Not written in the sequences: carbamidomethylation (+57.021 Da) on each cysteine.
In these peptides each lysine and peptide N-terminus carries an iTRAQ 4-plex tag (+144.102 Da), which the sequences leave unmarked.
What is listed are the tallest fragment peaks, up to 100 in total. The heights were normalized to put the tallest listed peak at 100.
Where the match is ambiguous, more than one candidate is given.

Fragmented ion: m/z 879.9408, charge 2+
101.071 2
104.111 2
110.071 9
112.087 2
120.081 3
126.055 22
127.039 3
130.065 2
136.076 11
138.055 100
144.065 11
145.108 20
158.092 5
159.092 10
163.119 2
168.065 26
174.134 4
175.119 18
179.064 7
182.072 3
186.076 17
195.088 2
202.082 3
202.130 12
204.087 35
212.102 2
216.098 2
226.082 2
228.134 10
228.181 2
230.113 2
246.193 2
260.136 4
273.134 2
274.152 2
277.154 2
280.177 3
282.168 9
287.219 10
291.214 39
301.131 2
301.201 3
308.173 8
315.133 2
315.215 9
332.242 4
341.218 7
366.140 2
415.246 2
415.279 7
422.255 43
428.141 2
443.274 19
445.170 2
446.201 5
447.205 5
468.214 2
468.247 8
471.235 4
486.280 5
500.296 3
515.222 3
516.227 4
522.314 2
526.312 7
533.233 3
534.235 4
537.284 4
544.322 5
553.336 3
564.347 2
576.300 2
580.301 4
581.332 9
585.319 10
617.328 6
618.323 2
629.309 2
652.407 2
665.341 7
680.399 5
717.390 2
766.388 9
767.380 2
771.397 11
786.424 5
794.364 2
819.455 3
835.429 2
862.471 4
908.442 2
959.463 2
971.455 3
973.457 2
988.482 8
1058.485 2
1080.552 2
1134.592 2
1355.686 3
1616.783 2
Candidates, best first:
#1 GLQTQNSDWYMK (confidence 0.99)
Theoretical neutral mass: 1757.8650 Da
Mass error: +1.1 ppm
Precursor neutral mass: 1757.867 Da
Peaks accounted for: 422.26 is y2, 291.21 is y1, 145.11 is cleaved tag, 443.27 is b3, 202.13 is b1, 136.08 is imm Y, 771.40 is y4, 585.32 is y3, 287.22 is a2, 159.09 is imm W, 315.22 is b2, 988.48 is b8, 526.31 is b4-H2O, 415.28 is a3, 786.42 is b6, 544.32 is b4, 174.13 is a1, 971.46 is b8-NH3, 973.46 is y6, 101.07 is imm Q, 445.17 is internal-QNSD

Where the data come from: Sampled organism(s): Mus musculus. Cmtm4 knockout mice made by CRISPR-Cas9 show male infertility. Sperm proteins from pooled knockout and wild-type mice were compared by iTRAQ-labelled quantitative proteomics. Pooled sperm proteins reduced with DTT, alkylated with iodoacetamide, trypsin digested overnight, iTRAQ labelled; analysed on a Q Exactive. Experimental condition: material: sperm; itraq mix: Cmtm4 knockout and wild type. Cleaved with trypsin. Acquired on Q Exactive.